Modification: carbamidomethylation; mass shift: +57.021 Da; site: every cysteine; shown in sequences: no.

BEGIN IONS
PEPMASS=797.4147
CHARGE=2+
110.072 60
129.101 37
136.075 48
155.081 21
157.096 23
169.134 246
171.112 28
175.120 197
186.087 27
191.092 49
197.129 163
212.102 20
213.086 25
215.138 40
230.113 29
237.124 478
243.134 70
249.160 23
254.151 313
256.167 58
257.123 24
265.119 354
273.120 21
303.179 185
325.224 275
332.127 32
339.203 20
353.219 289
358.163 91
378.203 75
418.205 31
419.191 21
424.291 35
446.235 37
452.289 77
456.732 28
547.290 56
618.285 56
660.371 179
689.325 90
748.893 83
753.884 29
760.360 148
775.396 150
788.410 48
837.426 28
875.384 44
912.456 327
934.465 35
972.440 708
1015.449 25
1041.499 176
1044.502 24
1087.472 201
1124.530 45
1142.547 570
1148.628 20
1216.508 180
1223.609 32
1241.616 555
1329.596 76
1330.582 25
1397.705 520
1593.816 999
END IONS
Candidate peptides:
* PVGVVTEHDLTGVDR: firm
Modified residues: none
Calculated mass: 1592.8158 Da
Explained intensity: 52%
Protein match: GMP reductase (guaB3, A0ABY3ZAC7)
Organism: Streptomyces rimosus
What each peak is: y1 (175.12), y4 (446.24), y5 (547.29), y6 (660.37), y7 (775.40), y8 (912.46), y8²⁺ (456.73), y9 (1041.50), y10 (1142.55), y11 (1241.62), y13 (1397.71), y14²⁺ (748.89), b2 (197.13), b3 (254.15), b4 (353.22), b5 (452.29), b9 (934.47), y2-NH3 (273.12), y10-H2O (1124.53), y11-H2O (1223.61), a2 (169.13), a4 (325.22), a5 (424.29), prec-H2O²⁺ (788.41), int. VG-CO (129.10), int. VG (157.10), int. LT (215.14), int. VGV (256.17), Imm-H (110.07)

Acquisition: Species of origin: Streptomyces rimosus subsp. rimosus. Experimental condition: material: cells. The peptides result from digestion with trypsin. What were the spectra measured on? Q Exactive HF. These are deconvoluted peaks, so an ion of higher charge, the precursor included, can appear at its 1+ m/z.